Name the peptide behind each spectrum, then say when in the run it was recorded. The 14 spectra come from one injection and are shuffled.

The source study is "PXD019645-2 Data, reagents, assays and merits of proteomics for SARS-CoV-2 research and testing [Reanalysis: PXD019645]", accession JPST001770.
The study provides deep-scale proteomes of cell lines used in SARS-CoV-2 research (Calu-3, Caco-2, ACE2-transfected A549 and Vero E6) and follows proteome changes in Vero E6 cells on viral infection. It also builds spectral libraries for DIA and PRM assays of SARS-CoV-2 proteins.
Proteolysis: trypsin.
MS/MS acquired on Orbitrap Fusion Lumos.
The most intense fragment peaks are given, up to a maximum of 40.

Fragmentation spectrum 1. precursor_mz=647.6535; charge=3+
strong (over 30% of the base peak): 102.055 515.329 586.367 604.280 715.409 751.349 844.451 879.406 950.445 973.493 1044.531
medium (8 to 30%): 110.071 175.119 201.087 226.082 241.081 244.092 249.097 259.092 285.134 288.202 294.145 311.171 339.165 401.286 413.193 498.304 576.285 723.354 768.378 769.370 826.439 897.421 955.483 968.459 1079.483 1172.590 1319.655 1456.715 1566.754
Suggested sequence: ENIQHFQAEEEANLLR (0.99)
Explained peaks:
- 175.119: y1 +R
- 288.202: y2 +L
- 401.286: y3 +L
- 515.329: y4 +N
- 586.367: y5 +A
- 715.409: y6 +E
- 844.451: y7 +E
- 973.493: y8 +E
- 1044.531: y9 +A
- 1172.590: y10 +Q
- 1319.655: y11 +F
- 1456.715: y12 +H
- 244.092: b2 +EN
- 897.421: b7
- 968.459: b8 +A
- 498.304: y4-NH3
- 826.439: y7-H2O
- 955.483: y8-H2O
- 1566.754: y13-H2O
- 226.082: b2-H2O
- 339.165: b3-H2O
- 604.280: b5-H2O
- 751.349: b6-H2O
- 879.406: b7-H2O
- 950.445: b8-H2O
- 1079.483: b9-H2O
- 102.055: a1
- 201.087: internal AE
- 241.081: internal EE-H2O
- 259.092: internal EE
- 285.134: internal HF
- 413.193: internal QHF
- 110.071: immonium H
Eluted at 10.2 min

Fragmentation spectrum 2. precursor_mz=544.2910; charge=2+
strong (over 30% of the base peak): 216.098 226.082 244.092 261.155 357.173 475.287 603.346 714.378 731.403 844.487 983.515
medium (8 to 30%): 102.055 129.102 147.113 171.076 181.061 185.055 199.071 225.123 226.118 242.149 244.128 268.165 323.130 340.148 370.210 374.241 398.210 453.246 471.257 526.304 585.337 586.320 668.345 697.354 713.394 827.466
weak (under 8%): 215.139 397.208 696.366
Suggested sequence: NELQQTINK (0.99)
Explained peaks:
- 147.113: y1 +K
- 261.155: y2 +N
- 374.241: y3 +I
- 475.287: y4 +T
- 603.346: y5 +Q
- 731.403: y6 +Q
- 844.487: y7 +L
- 244.092: b2 +NE
- 357.173: b3 +L
- 129.102: y1-H2O
- 244.128: y2-NH3
- 585.337: y5-H2O
- 586.320: y5-NH3
- 713.394: y6-H2O
- 714.378: y6-NH3
- 827.466: y7-NH3
- 226.082: b2-H2O
- 340.148: b3-NH3
- 216.098: a2
- 215.139: internal TI
- 242.149: internal LQ
- 370.210: internal LQQ
- 471.257: internal LQQT
- 102.055: immonium E
Eluted at 5.6 min

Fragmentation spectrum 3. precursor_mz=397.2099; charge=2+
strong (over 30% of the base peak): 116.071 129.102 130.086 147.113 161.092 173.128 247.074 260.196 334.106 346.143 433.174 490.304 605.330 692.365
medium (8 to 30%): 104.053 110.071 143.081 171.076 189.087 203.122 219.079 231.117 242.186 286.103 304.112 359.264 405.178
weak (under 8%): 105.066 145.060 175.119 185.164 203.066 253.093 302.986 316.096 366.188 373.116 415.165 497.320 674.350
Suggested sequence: TSDMVLK (0.99)
Explained peaks:
- 147.113: y1 +K
- 260.196: y2 +L
- 359.264: y3 +V
- 490.304: y4 +M
- 605.330: y5 +D
- 692.365: y6 +S
- 189.087: b2 +TS
- 304.112: b3 +D
- 129.102: y1-H2O
- 130.086: y1-NH3
- 242.186: y2-H2O
- 674.350: y6-H2O
- 171.076: b2-H2O
- 286.103: b3-H2O
- 161.092: a2
- 203.066: internal SD
- 203.122: internal MV-CO
- 219.079: internal DM-CO
- 231.117: internal MV
- 247.074: internal DM
- 316.096: internal SDM-H2O
- 334.106: internal SDM
- 346.143: internal DMV
- 433.174: internal SDMV
- 104.053: immonium M
Eluted at 6.0 min

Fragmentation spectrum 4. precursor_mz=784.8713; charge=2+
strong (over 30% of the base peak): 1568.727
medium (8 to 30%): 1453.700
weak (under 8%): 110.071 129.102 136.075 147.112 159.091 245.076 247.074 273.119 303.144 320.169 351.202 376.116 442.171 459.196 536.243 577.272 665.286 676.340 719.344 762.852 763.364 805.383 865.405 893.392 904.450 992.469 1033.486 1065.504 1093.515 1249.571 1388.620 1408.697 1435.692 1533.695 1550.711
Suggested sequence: YRTDEVEVTWRD (0.99)
Explained peaks:
- 577.272: y4
- 676.340: y5 +V
- 805.383: y6 +E
- 904.450: y7 +V
- 1033.486: y8 +E
- 1249.571: y10 +TD
- 320.169: b2 +YR
- 536.243: b4 +TD
- 665.286: b5 +E
- 893.392: b7 +VE
- 992.469: b8 +V
- 1093.515: b9 +T
- 1435.692: b11 +WR
- 273.119: y2-NH3
- 459.196: y3-NH3
- 303.144: b2-NH3
- 865.405: a7
- 1568.727: p
- 136.075: immonium Y
- 159.091: immonium W
Eluted at 8.6 min

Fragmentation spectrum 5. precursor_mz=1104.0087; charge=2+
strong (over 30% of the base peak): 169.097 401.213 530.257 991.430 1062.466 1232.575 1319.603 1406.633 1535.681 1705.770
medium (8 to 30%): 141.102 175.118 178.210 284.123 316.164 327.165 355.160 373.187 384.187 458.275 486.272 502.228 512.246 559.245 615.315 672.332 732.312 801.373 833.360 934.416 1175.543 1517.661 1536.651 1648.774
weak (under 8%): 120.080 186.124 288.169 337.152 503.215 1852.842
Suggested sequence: ADPAFGLESSGIAGTTSDEPER (0.99)
Explained peaks:
- 175.118: y1 +R
- 401.213: y3 +PE
- 530.257: y4 +E
- 732.312: y6 +SD
- 833.360: y7 +T
- 934.416: y8 +T
- 991.430: y9 +G
- 1062.466: y10 +A
- 1175.543: y11 +I
- 1232.575: y12 +G
- 1319.603: y13 +S
- 1406.633: y14 +S
- 1535.681: y15 +E
- 1648.774: y16 +L
- 1705.770: y17 +G
- 1852.842: y18 +F
- 284.123: b3 +ADP
- 355.160: b4 +A
- 502.228: b5 +F
- 559.245: b6 +G
- 672.332: b7 +L
- 801.373: b8 +E
- 384.187: y3-NH3
- 512.246: y4-H2O
- 1517.661: y15-H2O
- 337.152: b4-H2O
- 327.165: a4
- 141.102: internal PA-CO
- 169.097: internal PA
- 316.164: internal PAF
- 373.187: internal PAFG
- 486.272: internal PAFGL
- 615.315: internal PAFGLE
- 120.080: immonium F
Eluted at 11.7 min

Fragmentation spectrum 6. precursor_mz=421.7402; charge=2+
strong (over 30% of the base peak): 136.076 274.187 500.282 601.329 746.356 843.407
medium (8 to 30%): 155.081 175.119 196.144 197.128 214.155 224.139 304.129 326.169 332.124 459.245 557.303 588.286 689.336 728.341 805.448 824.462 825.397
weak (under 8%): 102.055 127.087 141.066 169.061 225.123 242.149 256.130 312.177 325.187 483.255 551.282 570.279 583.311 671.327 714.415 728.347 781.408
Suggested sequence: QLTPEVR (0.99)
Explained peaks:
- 175.119: y1 +R
- 274.187: y2 +V
- 500.282: y4 +PE
- 601.329: y5 +T
- 714.415: y6 +L
- 242.149: b2 +QL
- 483.255: y4-NH3
- 224.139: b2-H2O
- 225.123: b2-NH3
- 325.187: b3-H2O
- 326.169: b3-NH3
- 551.282: b5-H2O
- 214.155: a2
- 102.055: immonium E
Another precursor seems to contribute: EGYAPGTEFHR, 3+, precursor 421.86. Ions: y2 312.177, y3 459.245, y4 588.286, y5 689.336, y6 746.356, y7 843.407
Eluted at 6.0 min

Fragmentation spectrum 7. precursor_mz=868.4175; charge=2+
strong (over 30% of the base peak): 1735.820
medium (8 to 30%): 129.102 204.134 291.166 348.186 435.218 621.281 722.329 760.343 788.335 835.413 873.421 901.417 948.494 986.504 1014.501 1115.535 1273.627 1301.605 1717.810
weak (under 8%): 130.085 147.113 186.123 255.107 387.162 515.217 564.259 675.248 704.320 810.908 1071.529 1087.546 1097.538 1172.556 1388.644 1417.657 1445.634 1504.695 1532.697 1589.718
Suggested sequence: DRDQC(cam)ILITGESGSGK (0.99)
Explained peaks:
- 147.113: y1 +K
- 204.134: y2 +G
- 291.166: y3 +S
- 348.186: y4 +G
- 435.218: y5 +S
- 564.259: y6 +E
- 621.281: y7 +G
- 722.329: y8 +T
- 835.413: y9 +I
- 948.494: y10 +L
- 810.908: y15(2+)
- 387.162: b3 +DRD
- 515.217: b4 +Q
- 675.248: b5 +C(cam)
- 788.335: b6 +I
- 901.417: b7 +L
- 1014.501: b8 +I
- 1115.535: b9 +T
- 1172.556: b10 +G
- 1301.605: b11 +E
- 1388.644: b12 +S
- 1532.697: b14 +GS
- 1589.718: b15 +G
- 129.102: y1-H2O
- 130.085: y1-NH3
- 186.123: y2-H2O
- 704.320: y8-H2O
- 255.107: b2-NH3
- 1097.538: b9-H2O
- 760.343: a6
- 873.421: a7
- 986.504: a8
- 1087.546: a9
- 1504.695: a14
- 1735.820: p
Eluted at 7.6 min

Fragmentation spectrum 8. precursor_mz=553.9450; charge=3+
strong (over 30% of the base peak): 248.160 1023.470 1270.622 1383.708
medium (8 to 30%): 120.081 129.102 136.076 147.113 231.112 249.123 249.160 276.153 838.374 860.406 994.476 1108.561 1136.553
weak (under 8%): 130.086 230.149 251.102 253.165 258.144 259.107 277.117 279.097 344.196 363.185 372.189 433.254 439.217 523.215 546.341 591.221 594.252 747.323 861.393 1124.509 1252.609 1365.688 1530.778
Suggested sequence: EFIYLRPFAC(cam)DTK (0.99)
Explained peaks:
- 147.113: y1 +K
- 248.160: y2 +T
- 363.185: y3 +D
- 523.215: y4 +C(cam)
- 594.252: y5 +A
- 838.374: y7 +PF
- 994.476: y8 +R
- 1270.622: y10 +YL
- 1383.708: y11 +I
- 1530.778: y12 +F
- 277.117: b2 +EF
- 129.102: y1-H2O
- 130.086: y1-NH3
- 230.149: y2-H2O
- 1252.609: y10-H2O
- 1365.688: y11-H2O
- 259.107: b2-H2O
- 372.189: b3-H2O
- 249.123: a2
- 433.254: internal YLR
- 546.341: internal IYLR
- 591.221: internal PFAC(cam)D
- 120.081: immonium F
- 136.076: immonium Y
Eluted at 12.1 min

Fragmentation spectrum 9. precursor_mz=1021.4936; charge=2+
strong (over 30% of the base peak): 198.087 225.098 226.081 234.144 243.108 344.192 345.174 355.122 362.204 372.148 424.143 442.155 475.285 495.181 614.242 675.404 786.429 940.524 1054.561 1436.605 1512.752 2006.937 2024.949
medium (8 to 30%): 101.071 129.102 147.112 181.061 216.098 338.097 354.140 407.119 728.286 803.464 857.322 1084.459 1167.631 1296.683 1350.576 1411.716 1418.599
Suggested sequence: QNESATDEINHQSLIQSK (0.99)
Explained peaks:
- 147.112: y1 +K
- 234.144: y2 +S
- 362.204: y3 +Q
- 475.285: y4 +I
- 675.404: y6 +SL
- 803.464: y7 +Q
- 940.524: y8 +H
- 1054.561: y9 +N
- 1167.631: y10 +I
- 1296.683: y11 +E
- 1411.716: y12 +D
- 1512.752: y13 +T
- 243.108: b2 +QN
- 372.148: b3 +E
- 129.102: y1-H2O
- 344.192: y3-H2O
- 345.174: y3-NH3
- 786.429: y7-NH3
- 225.098: b2-H2O
- 226.081: b2-NH3
- 354.140: b3-H2O
- 355.122: b3-NH3
- 442.155: b4-NH3
- 614.242: b6-NH3
- 728.286: b7-H2O
- 857.322: b8-H2O
- 1084.459: b10-H2O
- 1350.576: b12-NH3
- 1436.605: b13-H2O
- 101.071: a1
- 198.087: internal QS-H2O
- 216.098: internal QS
Eluted at 7.1 min

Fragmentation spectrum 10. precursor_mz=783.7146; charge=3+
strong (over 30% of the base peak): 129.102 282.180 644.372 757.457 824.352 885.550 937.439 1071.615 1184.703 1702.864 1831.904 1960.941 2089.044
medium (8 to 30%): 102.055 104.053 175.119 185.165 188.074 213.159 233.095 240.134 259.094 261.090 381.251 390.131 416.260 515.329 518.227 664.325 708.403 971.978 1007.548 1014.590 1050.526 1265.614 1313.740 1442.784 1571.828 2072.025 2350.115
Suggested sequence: MEKEEMEEELGEKIEVLQR (0.99)
Explained peaks:
- 175.119: y1 +R
- 416.260: y3 +LQ
- 515.329: y4 +V
- 644.372: y5 +E
- 757.457: y6 +I
- 885.550: y7 +K
- 1014.590: y8 +E
- 1071.615: y9 +G
- 1184.703: y10 +L
- 1313.740: y11 +E
- 1442.784: y12 +E
- 1571.828: y13 +E
- 1702.864: y14 +M
- 1831.904: y15 +E
- 1960.941: y16 +E
- 2089.044: y17 +K
- 261.090: b2 +ME
- 518.227: b4 +KE
- 971.978: y16-H2O(2+)
- 2072.025: y17-NH3
- 233.095: a2
- 185.165: internal VL-CO
- 213.159: internal VL
- 259.094: internal EE
- 390.131: internal EEM
- 102.055: immonium E
- 104.053: immonium M
Eluted at 10.9 min

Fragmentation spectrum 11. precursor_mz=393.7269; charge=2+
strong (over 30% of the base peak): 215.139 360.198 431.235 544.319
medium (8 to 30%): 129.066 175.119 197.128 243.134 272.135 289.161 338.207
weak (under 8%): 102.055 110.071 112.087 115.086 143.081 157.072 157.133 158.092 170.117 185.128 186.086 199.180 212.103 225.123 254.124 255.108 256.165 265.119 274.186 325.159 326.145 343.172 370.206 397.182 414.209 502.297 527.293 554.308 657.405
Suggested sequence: EILAANR (0.99)
Explained peaks:
- 175.119: y1 +R
- 289.161: y2 +N
- 360.198: y3 +A
- 431.235: y4 +A
- 544.319: y5 +L
- 657.405: y6 +I
- 243.134: b2 +EI
- 158.092: y1-NH3
- 272.135: y2-NH3
- 343.172: y3-NH3
- 414.209: y4-NH3
- 527.293: y5-NH3
- 225.123: b2-H2O
- 338.207: b3-H2O
- 102.055: a1
- 215.139: a2
- 115.086: internal AA-CO
- 143.081: internal AA
- 157.133: internal LA-CO
- 185.128: internal LA
- 186.086: internal AN
- 256.165: internal LAA
- 370.206: internal LAAN
- 112.087: immonium R-NH3
Eluted at 5.4 min

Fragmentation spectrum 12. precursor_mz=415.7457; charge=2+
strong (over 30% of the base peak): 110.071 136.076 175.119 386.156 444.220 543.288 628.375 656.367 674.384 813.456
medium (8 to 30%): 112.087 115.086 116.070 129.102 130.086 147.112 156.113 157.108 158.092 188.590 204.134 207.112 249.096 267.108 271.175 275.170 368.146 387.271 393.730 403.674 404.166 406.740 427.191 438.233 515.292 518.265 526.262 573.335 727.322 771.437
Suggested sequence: RTGEVLR (0.99)
Explained peaks:
- 175.119: y1 +R
- 387.271: y3 +VL
- 573.335: y5 +GE
- 674.384: y6 +T
- 444.220: b4
- 543.288: b5 +V
- 656.367: b6 +L
- 157.108: y1-H2O
- 158.092: y1-NH3
- 271.175: y2-NH3
- 427.191: b4-NH3
- 526.262: b5-NH3
- 515.292: a5
- 628.375: a6
- 406.740: p-H2O(2+)
- 112.087: immonium R-NH3
Eluted at 3.3 min

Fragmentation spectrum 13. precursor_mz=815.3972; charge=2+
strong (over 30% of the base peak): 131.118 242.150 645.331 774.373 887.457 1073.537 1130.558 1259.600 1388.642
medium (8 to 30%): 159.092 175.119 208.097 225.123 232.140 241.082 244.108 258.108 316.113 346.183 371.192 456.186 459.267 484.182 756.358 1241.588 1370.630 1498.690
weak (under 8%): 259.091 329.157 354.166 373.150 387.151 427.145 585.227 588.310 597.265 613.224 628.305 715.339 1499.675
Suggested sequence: LQEEGWLEGELNGR (0.99)
Explained peaks:
- 175.119: y1 +R
- 232.140: y2 +G
- 346.183: y3 +N
- 459.267: y4 +L
- 588.310: y5 +E
- 645.331: y6 +G
- 774.373: y7 +E
- 887.457: y8 +L
- 1073.537: y9 +W
- 1130.558: y10 +G
- 1259.600: y11 +E
- 1388.642: y12 +E
- 242.150: b2 +LQ
- 371.192: b3 +E
- 329.157: y3-NH3
- 628.305: y6-NH3
- 756.358: y7-H2O
- 1241.588: y11-H2O
- 1370.630: y12-H2O
- 1498.690: y13-H2O
- 1499.675: y13-NH3
- 225.123: b2-NH3
- 354.166: b3-NH3
- 241.082: internal EE-H2O
- 244.108: internal GW
- 258.108: internal QE
- 259.091: internal EE
- 316.113: internal EEG
- 373.150: internal EGW
- 387.151: internal QEE
- 159.092: immonium W
Eluted at 12.1 min

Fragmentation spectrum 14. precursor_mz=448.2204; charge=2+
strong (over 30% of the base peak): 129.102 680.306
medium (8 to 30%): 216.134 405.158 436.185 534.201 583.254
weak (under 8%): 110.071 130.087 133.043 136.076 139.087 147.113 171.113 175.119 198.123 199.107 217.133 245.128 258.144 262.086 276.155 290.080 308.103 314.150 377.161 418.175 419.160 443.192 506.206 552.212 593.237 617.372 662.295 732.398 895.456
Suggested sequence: SKPFC(cam)EK (0.99)
Explained peaks:
- 147.113: y1 +K
- 276.155: y2 +E
- 436.185: y3 +C(cam)
- 583.254: y4 +F
- 680.306: y5 +P
- 216.134: b2 +SK
- 129.102: y1-H2O
- 130.087: y1-NH3
- 258.144: y2-H2O
- 418.175: y3-H2O
- 419.160: y3-NH3
- 662.295: y5-H2O
- 198.123: b2-H2O
- 199.107: b2-NH3
- 217.133: internal PF-CO
- 245.128: internal PF
- 262.086: internal C(cam)E-CO
- 290.080: internal C(cam)E
- 308.103: internal FC(cam)
- 405.158: internal PFC(cam)
- 534.201: internal PFC(cam)E
- 133.043: immonium C(cam)
Eluted at 2.8 min